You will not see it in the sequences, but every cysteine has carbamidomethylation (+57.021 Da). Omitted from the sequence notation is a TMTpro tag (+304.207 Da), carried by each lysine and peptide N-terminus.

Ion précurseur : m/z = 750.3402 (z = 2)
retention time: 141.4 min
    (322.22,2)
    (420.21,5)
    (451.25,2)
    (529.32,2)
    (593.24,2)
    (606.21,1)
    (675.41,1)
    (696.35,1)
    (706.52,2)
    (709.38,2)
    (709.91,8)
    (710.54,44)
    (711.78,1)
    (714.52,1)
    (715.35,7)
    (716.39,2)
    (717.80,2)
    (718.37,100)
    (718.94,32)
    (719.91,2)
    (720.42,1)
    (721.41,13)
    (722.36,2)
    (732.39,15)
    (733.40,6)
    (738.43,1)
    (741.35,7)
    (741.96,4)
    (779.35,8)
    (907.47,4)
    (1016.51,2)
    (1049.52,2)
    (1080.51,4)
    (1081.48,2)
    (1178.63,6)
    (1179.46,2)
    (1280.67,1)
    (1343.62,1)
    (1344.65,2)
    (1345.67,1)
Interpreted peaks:
322.22: y2
451.25: y3
779.35: y7
1080.51: y9
420.21: b1
721.41: b3
907.47: b5
1049.52: b7
1178.63: b8
741.35: precursor-H2O^2+
1081.48: y9 isotope
1179.46: b8 isotope
Peptide candidates:
1. DWDGEAAEM[Oxidation]R	0.99
Modifications: oxidation on M9; Theoretical neutral mass: 1498.6683 Da; Precursor error: -1.6 ppm; Matched intensity: 18%; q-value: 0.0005; Observed mass: 1498.666 Da

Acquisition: This sample is of Homo sapiens origin. The sample: strain: Ramos; material: cells; extract: streptavidin enrichment of probe-labelled proteins (protein-directed ABPP); method: TMT multiplex, MS3, Orbitrap; multiplexed conditions: DMSO or competitors FWG-1A, FWG-1B, FWG-2A, FWG-2B (50 µM, 3 h) followed by alkyne probes FWG-3A, FWG-3B, FWG-4A, FWG-4B (10 µM, 1 h); fraction: 02. Peptides were produced with trypsin as the protease. The peptide ions were fragmented by CID. Expect fragment mass errors of up to 0.5 m/z.